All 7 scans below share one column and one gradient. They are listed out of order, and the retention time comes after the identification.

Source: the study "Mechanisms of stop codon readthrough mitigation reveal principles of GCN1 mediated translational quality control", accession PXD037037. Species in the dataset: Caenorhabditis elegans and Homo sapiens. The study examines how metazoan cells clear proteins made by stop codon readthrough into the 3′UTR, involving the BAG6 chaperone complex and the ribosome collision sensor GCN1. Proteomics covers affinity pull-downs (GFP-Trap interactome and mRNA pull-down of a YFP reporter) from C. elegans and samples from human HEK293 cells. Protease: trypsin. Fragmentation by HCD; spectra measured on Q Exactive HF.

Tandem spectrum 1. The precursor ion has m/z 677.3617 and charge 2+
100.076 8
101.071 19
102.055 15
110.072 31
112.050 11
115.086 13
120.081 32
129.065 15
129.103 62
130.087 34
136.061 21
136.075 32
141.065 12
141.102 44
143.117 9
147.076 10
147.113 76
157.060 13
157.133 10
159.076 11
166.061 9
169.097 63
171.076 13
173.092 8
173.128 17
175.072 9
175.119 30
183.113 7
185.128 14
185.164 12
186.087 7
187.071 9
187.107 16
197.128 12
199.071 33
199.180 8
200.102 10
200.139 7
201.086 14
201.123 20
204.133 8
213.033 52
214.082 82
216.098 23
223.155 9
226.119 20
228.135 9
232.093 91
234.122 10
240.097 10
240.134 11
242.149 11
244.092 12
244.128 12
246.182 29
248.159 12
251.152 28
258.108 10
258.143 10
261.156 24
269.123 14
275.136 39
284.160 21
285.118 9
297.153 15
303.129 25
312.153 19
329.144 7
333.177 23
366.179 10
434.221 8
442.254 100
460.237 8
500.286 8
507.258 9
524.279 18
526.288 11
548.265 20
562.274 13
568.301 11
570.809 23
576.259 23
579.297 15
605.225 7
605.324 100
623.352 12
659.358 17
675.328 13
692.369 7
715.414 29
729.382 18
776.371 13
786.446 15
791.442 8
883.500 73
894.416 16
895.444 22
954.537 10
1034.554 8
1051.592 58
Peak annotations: 442.254 y9++, 232.093 b3, 214.082 b3-H2O, 147.113 y1, 883.500 y9, 129.103 y1-H2O, 1051.592 y11, 275.136 a4, 130.087 y1-NH3, 715.414 y7, 303.129 b4, 261.156 y2, 216.098 SGA internal, 226.119 GAP internal, 786.446 y8, 157.060 b2-H2O, 244.128 y2-NH3, 240.134 APA internal, 147.076 a2, 954.537 y10, 200.102 AGA internal, 285.118 b4-H2O, 175.072 b2
Possible sequences: {"SSGAPAPAGANLVNK": "high"}
tR = 54.2 min

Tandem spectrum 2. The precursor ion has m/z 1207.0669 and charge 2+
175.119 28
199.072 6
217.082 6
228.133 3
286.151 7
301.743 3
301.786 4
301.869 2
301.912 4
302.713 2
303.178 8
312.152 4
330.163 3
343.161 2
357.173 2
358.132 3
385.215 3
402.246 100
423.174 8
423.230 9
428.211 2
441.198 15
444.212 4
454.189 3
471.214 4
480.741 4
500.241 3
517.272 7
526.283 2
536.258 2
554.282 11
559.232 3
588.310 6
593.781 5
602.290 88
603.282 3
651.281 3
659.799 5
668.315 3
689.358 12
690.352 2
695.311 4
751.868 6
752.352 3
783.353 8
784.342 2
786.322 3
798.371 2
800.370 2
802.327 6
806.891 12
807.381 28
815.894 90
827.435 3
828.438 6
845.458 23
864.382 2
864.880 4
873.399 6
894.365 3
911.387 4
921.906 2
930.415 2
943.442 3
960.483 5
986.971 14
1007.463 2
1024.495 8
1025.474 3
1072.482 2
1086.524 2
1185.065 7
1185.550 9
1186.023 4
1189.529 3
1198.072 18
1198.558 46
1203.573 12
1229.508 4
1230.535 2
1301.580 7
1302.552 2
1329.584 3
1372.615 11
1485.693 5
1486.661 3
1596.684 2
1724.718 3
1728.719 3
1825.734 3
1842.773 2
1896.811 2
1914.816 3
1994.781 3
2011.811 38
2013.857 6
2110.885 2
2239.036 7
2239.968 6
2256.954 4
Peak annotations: 402.246 y3, 815.894 y14++, 602.290 y10++, 1198.558 precursor-NH3++, 807.381 y14-NH3++, 175.119 y1, 845.458 y7, 441.198 b4, 986.971 y17++, 689.358 y6, 806.891 y14-H2O++, 1203.573 y10, 1372.615 y12-NH3, 554.282 b5, 1185.550 y10-H2O, 783.353 b7, 1024.495 b9, 303.178 y2, 1301.580 y11-NH3, 517.272 y4, 286.151 y2-NH3, 588.310 y5, 873.399 y15++, 828.438 y7-NH3, 217.082 SE internal, 751.868 y13++, 199.072 SE-H2O internal, 659.799 y11++, 960.483 y8, 593.781 y10-NH3++, 1485.693 y13-NH3, 444.212 SELN internal, 312.152 b3, 500.241 y4-NH3, 228.133 LN internal, 385.215 y3-NH3, 921.906 y16-NH3++, 1007.463 b9-NH3, 428.211 DQLA internal, 343.161 LND internal, 526.283 a5
Possible sequences: {"(pyro)-QLSELNDQLADNEDRTADVQR": "high"}
tR = 114.3 min

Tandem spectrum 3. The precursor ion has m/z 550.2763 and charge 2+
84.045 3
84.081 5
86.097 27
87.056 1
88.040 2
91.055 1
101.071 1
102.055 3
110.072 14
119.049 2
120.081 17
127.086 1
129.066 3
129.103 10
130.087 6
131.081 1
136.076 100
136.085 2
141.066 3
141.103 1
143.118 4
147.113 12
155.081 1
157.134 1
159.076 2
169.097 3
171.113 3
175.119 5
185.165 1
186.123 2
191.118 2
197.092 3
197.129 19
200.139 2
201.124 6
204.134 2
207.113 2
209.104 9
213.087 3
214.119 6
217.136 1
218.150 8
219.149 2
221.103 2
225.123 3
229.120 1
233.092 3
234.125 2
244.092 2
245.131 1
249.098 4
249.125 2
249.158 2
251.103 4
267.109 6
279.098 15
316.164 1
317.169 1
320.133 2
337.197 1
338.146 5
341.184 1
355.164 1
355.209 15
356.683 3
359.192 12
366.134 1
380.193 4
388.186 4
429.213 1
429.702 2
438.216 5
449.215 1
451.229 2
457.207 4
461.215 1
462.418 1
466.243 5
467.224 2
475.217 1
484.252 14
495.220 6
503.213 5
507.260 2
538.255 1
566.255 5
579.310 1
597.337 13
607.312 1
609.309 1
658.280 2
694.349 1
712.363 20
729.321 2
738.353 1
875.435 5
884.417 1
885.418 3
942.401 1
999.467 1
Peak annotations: 136.076 immonium Y, 86.097 immonium L/I, 712.363 y6, 197.129 a2, 355.209 y3, 279.098 YD internal, 110.072 immonium H, 484.252 y4, 597.337 y5, 147.113 y1, 129.103 y1-H2O, 209.104 HA internal, 218.150 y2, 130.087 y1-NH3, 267.109 EH internal, 201.124 y2-NH3, 495.220 DIEH internal, 466.243 y4-H2O, 84.081 immonium K-NH3, 503.213 b4, 438.216 y7++, 338.146 EHA internal, 875.435 y7, 380.193 IEH internal, 251.103 YD-CO internal, 388.186 b3, 249.098 EH-H2O internal, 225.123 b2, 356.683 y6++, 84.045 a1, 102.055 immonium E, 200.139 y2-H2O, 429.702 y7-NH3++, 467.224 y4-NH3, 207.113 b2-H2O, 451.229 IEHA internal, 320.133 EHA-H2O internal, 88.040 immonium D, 101.071 immonium Q, 337.197 y3-H2O, 694.349 y6-H2O, 429.213 y7-H2O++, 229.120 DI internal, 475.217 a4
Possible sequences: {"(pyro)-QLYDIEHAK": "high"}
tR = 83.9 min

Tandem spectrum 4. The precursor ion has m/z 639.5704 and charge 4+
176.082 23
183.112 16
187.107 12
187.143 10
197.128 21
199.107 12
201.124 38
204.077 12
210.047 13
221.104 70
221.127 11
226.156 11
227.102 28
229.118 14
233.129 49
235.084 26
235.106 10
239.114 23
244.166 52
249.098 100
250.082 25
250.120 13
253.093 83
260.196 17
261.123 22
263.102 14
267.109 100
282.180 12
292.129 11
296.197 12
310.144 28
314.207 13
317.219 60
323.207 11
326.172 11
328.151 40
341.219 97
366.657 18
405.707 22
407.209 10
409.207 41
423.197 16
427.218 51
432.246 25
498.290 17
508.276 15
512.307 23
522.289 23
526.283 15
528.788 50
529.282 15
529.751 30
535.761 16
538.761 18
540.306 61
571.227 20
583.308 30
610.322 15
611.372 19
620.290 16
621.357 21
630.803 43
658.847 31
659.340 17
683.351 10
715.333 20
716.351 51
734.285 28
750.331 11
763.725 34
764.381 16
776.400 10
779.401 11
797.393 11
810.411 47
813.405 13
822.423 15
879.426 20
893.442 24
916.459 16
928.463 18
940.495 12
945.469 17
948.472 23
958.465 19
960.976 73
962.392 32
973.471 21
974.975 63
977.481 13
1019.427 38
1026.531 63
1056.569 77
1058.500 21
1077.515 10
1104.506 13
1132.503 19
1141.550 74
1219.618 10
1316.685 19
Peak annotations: 249.098 b2-H2O, 267.109 b2, 341.219 y3, 1056.569 y9, 960.976 b16++, 244.166 y2, 528.788 y9++, 763.725 y19+++, 658.847 y11++, 529.751 b9-H2O++, 239.114 a2, 1058.500 b9-H2O, 1316.685 y11, 538.761 b9++, 366.657 b6-H2O++, 423.197 b7-H2O++, 620.290 b10++, 610.322 y10++, 797.393 y13++, 226.156 y2-H2O, 323.207 y3-H2O, 407.209 y10+++, 1219.618 y10
Possible sequences: {"EHPDRDLVNYPYPARPMYPPK": "high"}
tR = 89.2 min

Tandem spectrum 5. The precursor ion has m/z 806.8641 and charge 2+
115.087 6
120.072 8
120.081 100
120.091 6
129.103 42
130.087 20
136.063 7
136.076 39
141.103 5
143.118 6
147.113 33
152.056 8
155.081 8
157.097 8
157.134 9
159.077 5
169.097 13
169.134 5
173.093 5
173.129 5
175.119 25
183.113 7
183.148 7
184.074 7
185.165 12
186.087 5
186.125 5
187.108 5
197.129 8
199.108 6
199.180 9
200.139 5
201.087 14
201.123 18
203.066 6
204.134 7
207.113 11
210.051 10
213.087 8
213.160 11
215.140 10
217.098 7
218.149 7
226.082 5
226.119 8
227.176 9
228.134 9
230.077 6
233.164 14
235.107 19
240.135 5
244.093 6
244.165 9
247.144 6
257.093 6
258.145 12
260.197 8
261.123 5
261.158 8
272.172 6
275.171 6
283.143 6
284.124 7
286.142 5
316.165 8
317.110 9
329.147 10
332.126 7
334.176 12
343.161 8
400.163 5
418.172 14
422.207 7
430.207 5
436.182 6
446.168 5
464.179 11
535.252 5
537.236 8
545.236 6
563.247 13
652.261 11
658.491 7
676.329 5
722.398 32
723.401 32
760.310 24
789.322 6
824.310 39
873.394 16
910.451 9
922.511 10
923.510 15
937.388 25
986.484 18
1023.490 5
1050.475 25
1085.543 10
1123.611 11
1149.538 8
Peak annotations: 120.081 immonium F, 129.103 y1-H2O, 824.310 y7, 147.113 y1, 937.388 y8, 1050.475 y9, 760.310 y7-CH4SO, 130.087 y1-NH3, 986.484 y9-CH4SO, 873.394 y8-CH4SO, 563.247 b6, 334.176 SFV internal, 258.145 y2-NH3, 464.179 b5, 652.261 y5, 1085.543 y10-CH4SO, 317.110 b4, 537.236 y4, 1149.538 y10, 316.165 SFV-H2O internal, 422.207 y3, 275.171 y2, 230.077 b3, 545.236 b6-H2O, 436.182 a5, 446.168 b5-H2O, 286.142 LGD internal, 535.252 a6, 676.329 b7
Possible sequences: {"GGDSFVLLGDDDM(ox)QK": "high"}
tR = 105.2 min

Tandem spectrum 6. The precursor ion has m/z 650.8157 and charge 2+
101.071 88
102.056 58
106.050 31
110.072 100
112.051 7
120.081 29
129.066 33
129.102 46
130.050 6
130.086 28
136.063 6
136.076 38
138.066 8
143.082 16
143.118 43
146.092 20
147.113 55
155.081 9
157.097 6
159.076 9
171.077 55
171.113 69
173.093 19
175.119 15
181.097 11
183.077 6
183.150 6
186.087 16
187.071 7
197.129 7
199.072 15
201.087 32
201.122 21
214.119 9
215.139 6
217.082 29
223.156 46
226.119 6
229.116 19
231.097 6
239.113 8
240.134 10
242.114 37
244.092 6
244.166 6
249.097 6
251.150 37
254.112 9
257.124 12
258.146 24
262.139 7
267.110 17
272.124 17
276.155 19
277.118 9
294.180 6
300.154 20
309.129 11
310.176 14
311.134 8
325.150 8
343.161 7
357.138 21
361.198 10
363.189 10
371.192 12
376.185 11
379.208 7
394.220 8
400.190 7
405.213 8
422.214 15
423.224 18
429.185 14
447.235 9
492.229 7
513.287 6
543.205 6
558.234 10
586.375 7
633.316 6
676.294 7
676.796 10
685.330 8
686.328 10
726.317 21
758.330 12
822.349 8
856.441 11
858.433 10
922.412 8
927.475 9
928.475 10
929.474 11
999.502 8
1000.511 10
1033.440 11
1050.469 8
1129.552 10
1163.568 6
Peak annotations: 110.072 immonium H, 101.071 immonium Q, 102.056 immonium E, 147.113 y1, 223.156 a2, 129.102 y1-H2O, 251.150 b2, 130.086 y1-NH3, 258.146 y2-H2O, 300.154 GLE internal, 276.155 y2, 1033.440 y9-NH3, 363.189 y3, 361.198 b3-H2O, 922.412 y8, 311.134 y5++, 1050.469 y9, 379.208 b3, 492.229 y4, 1163.568 y10
Possible sequences: {"HLQMGLEESEK": "high"}
tR = 46.7 min

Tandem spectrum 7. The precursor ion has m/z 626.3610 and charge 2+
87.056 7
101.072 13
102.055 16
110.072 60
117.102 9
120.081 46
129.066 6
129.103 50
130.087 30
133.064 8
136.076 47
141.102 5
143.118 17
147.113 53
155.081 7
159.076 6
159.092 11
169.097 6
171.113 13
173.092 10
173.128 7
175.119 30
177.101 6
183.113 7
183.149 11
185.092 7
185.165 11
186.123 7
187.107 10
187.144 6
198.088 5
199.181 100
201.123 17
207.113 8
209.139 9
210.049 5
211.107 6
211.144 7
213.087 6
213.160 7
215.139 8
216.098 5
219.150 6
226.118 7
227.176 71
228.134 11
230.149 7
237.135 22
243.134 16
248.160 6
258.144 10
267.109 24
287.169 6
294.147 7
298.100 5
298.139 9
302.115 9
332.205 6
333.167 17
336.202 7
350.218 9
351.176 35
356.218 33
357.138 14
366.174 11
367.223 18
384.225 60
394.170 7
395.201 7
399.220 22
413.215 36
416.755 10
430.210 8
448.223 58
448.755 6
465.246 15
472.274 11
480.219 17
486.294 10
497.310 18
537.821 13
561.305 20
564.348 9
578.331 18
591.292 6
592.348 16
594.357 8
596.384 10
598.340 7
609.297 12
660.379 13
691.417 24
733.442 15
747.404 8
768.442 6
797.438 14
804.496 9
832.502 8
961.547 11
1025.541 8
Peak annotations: 199.181 a2, 227.176 b2, 384.225 y4-CH4SO, 110.072 immonium H, 448.223 y4, 147.113 y1, 129.103 y1-H2O, 351.176 y3, 356.218 b3, 130.087 y1-NH3, 691.417 b6, 399.220 y7++, 561.305 y5, 367.223 y7-CH4SO++, 497.310 y5-CH4SO, 102.055 immonium E, 592.348 b5, 465.246 EVHV internal, 797.438 y7, 660.379 y6, 961.547 y9-CH4SO, 416.755 y8-CH4SO++, 564.348 a5, 350.218 HVL internal, 302.115 PGM(ox) internal, 804.496 b7, 594.357 precursor-CH4SO++, 1025.541 y9, 832.502 y8-CH4SO, 430.210 y4-H2O, 230.149 y2-CH4SO, 294.147 y2, 336.202 VHV internal, 287.169 y3-CH4SO, 448.755 y8++
Possible sequences: {"ILEVHVLPGM(ox)K": "high"}
tR = 90.4 min